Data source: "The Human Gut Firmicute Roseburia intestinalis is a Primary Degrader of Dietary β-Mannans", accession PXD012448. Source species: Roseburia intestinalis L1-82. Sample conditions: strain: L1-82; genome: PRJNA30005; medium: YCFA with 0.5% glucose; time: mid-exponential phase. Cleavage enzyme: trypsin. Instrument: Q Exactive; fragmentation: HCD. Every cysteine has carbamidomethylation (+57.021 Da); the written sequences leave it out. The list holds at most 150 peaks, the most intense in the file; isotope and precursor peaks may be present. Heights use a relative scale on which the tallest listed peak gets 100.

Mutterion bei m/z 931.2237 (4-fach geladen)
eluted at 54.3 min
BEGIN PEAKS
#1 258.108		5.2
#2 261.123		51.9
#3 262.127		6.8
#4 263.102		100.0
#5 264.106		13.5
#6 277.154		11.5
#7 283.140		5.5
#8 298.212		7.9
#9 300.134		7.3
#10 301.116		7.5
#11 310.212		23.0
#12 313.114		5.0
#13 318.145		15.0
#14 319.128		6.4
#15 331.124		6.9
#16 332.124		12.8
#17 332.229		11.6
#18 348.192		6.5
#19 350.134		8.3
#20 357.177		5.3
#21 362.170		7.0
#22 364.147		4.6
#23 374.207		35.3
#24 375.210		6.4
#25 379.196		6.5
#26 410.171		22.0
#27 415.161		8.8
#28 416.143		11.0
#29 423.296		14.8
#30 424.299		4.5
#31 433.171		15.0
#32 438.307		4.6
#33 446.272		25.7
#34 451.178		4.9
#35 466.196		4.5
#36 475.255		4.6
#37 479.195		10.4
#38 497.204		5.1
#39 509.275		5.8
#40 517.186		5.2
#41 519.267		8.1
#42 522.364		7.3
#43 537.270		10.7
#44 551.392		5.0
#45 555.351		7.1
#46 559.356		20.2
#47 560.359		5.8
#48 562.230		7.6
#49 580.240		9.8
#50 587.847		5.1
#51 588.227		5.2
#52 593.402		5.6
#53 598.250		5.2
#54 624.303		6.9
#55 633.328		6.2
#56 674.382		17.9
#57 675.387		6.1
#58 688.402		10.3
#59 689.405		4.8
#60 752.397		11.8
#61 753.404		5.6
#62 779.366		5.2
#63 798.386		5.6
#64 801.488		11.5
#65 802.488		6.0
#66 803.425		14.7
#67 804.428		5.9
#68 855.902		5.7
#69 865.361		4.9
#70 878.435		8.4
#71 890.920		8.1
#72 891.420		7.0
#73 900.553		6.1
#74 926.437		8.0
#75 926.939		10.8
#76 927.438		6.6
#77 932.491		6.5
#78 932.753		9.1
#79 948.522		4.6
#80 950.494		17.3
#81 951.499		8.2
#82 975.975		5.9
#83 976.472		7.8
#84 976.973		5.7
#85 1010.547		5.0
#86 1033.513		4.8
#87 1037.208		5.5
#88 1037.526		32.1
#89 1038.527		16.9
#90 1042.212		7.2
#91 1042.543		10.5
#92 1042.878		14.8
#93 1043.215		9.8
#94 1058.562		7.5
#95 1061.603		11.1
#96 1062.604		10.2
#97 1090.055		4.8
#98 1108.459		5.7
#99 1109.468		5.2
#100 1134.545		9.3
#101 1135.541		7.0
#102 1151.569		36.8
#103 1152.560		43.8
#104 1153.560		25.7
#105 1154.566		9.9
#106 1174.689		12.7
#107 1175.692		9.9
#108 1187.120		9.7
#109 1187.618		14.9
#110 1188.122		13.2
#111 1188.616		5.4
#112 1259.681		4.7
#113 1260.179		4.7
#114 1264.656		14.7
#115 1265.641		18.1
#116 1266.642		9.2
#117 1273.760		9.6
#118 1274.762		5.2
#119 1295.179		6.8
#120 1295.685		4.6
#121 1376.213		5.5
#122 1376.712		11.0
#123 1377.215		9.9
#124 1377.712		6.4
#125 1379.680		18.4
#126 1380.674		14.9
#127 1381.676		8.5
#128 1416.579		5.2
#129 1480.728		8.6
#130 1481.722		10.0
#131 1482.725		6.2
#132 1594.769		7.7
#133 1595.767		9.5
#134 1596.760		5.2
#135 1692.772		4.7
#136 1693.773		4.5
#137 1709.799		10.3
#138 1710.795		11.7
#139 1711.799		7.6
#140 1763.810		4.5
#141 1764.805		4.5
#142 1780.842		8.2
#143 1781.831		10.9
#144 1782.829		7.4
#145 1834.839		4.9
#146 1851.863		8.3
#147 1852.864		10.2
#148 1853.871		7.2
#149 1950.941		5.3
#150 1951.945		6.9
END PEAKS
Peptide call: FDFSTPYIYSKPVLIVAADNTDINSFEDINGKK
Match probability: 0.99
Formula: C171H257N39O54; Matched intensity: 70%; Bond coverage: 22 of 32; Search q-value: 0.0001; Order not fixed by the main ion series: F1-D2, P6-I8, Y9-K11, P12-I15, G31-K33
Ion assignments: y3 +GKK (332.229) | y4 +N (446.272) | y5 +I (559.356) | y6 +D (674.382) | y7 +E (803.425) | y8 +F (950.494) | y9 +S (1037.526) | y9 2+ (519.267) | y10 +N (1151.569) | y11 +I (1264.656) | y12 +D (1379.680) | y13 +T (1480.728) | y14 +N (1594.769) | y15 +D (1709.799) | y16 +A (1780.842) | y16 2+ (890.920) | y17 +A (1851.863) | y17 2+ (926.437) | y18 +V (1950.941) | y18 2+ (975.975) | y22 2+ (1187.120) | y25 2+ +YSK (1376.213) | y28 3+ +PYI (1042.212) | b2 +FD (263.102) | b3 +F (410.171) | b4 +S (497.204) | b5 +T (598.250) | y10-NH3 (1134.545) | y15-NH3 (1692.772) | y16-NH3 (1763.810) | y17-NH3 (1834.839) | b4-H2O (479.195) | b5-H2O (580.240) | internal AAD (258.108) | internal PY (261.123) | internal YI (277.154) | internal ADN (301.116) | internal PVL (310.212) | internal DNT-H2O (313.114) | internal DNT (331.124) | internal DFS-H2O (332.124) | internal DFS (350.134) | internal VAAD (357.177) | internal TPY (362.170) | internal PYI (374.207) | internal YSK (379.196) | internal PVLI (423.296) | internal KPVL (438.307) | internal TPYI (475.255) | internal PVLIV (522.364) | internal PYIY (537.270) | internal PVLIVA (593.402) | internal PYIYS (624.303) | internal PYIYSK (752.397) | internal PY isotope (262.127) | b2 isotope (264.106) | internal PYI isotope (375.210) | internal PVLI isotope (424.299) | y5 isotope (560.359) | y6 isotope (675.387) | internal PYIYSK isotope (753.404) | y7 isotope (804.428) | y16 2+ isotope (891.420) | y17 2+ isotope (926.939) | y17 2+ 2nd isotope (927.438) | y8 isotope (951.499) | y18 2+ isotope (976.472) | y18 2+ 2nd isotope (976.973) | y9 isotope (1038.527) | y28 3+ isotope (1042.543) | y28 3+ 2nd isotope (1042.878) | y28 3+ 3rd isotope (1043.215) | y10-NH3 isotope (1135.541) | y22 2+ isotope (1187.618) | y22 2+ 2nd isotope (1188.122) | y22 2+ 3rd isotope (1188.616) | y25 2+ isotope (1376.712) | y25 2+ 2nd isotope (1377.215) | y25 2+ 3rd isotope (1377.712) | y12 isotope (1380.674) | y12 2nd isotope (1381.676) | y13 isotope (1481.722) | y13 2nd isotope (1482.725) | y14 isotope (1595.767) | y14 2nd isotope (1596.760) | y15-NH3 isotope (1693.773) | y15 isotope (1710.795) | y15 2nd isotope (1711.799) | y16-NH3 isotope (1764.805) | y16 isotope (1781.831) | y16 2nd isotope (1782.829) | y17 isotope (1852.864) | y17 2nd isotope (1853.871) | y18 isotope (1951.945)